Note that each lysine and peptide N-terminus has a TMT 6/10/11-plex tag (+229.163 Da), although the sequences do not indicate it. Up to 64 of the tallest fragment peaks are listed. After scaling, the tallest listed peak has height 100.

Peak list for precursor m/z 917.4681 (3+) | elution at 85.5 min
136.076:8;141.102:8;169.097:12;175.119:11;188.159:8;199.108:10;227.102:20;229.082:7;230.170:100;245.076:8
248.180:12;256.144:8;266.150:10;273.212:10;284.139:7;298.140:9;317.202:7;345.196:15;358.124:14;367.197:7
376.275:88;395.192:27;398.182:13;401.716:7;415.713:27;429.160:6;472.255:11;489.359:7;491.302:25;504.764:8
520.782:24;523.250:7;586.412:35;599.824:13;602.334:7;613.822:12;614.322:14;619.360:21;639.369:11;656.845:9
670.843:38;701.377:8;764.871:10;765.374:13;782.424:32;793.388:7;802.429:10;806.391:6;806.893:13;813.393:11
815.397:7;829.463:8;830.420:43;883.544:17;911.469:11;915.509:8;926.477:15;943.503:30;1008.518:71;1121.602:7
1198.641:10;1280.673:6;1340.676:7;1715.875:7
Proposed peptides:
  ERGEEIPWNMGTLPEYQDK - confident, 99%
PTMs: only the fixed ones | Chemical formula: C116[13C]8H190N28[15N]2O38S | Error: +1.4 ppm | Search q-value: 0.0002 | Protein: LD24657p (DmP29, Q9W0X3) | Precursor neutral mass: 2749.382 Da | Order taken from the database: E1-E4, M10-G11
Fragment annotation:
136.076:8 (immonium Y);141.102:8 (n/a);169.097:12 (n/a);175.119:11 (n/a);188.159:8 (n/a);199.108:10 (PE-CO internal);227.102:20 (PE internal);229.082:7 (n/a);230.170:100 (tag ion);245.076:8 (n/a)
248.180:12 (n/a);256.144:8 (PW-CO internal);266.150:10 (n/a);273.212:10 (n/a);284.139:7 (PW internal);298.140:9 (n/a);317.202:7 (n/a);345.196:15 (n/a);358.124:14 (n/a);367.197:7 (n/a)
376.275:88 (y1);395.192:27 (n/a);398.182:13 (PWN internal);401.716:7 (n/a);415.713:27 (b5++);429.160:6 (n/a);472.255:11 (b6++);489.359:7 (n/a);491.302:25 (y2);504.764:8 (y6++)
520.782:24 (b7++);523.250:7 (n/a);586.412:35 (n/a);599.824:13 (n/a);602.334:7 (y3-NH3);613.822:12 (b8++);614.322:14 (b8++ 13C);619.360:21 (y3);639.369:11 (n/a);656.845:9 (n/a)
670.843:38 (b9++);701.377:8 (b4);764.871:10 (b11++);765.374:13 (b11++ 13C);782.424:32 (y4);793.388:7 (n/a);802.429:10 (a5);806.391:6 (b12-H2O++);806.893:13 (n/a);813.393:11 (b5-NH3)
815.397:7 (b12++);829.463:8 (n/a);830.420:43 (b5);883.544:17 (n/a);911.469:11 (y5);915.509:8 (a6);926.477:15 (b6-NH3);943.503:30 (b6);1008.518:71 (y6);1121.602:7 (y7)
1198.641:10 (n/a);1280.673:6 (n/a);1340.676:7 (b9);1715.875:7 (n/a)

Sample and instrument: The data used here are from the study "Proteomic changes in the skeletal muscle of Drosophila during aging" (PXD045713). The sample originates from Drosophila melanogaster. The sample: run type: fraction series; strain: w1118; material: thorax (skeletal muscle), male; mixed conditions: age 1 week and 8 weeks; fraction: 10. The digesting enzyme was trypsin. Spectra from Orbitrap Fusion, fragmentation method HCD.